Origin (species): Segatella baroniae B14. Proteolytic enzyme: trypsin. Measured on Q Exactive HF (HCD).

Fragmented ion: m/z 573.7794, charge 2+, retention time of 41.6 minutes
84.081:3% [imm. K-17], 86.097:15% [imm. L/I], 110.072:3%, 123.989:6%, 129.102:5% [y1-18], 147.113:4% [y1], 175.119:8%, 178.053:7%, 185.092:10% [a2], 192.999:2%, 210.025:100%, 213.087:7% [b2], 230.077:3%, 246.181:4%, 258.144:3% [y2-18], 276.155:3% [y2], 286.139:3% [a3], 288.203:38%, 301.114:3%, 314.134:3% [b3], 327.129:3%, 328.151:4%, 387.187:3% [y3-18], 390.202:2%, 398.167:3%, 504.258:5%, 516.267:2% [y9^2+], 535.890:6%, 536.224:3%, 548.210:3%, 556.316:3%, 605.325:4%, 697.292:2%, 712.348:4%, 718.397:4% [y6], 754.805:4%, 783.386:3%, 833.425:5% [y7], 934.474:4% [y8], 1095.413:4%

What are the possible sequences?
DPTDLTVEEK
Chance of being right: 99%
Lower-ranked matches: none

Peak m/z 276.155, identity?
m/z 276.155 is due to y2, that is, the last 2 residues (EK), charge 1+.

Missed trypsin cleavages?
No.

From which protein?
Uncharacterized protein (PBR_1899, D8DUZ3), residues 5 to 14.

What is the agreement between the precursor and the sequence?
The m/z calculates to 573.7799, so the error is -0.8 ppm.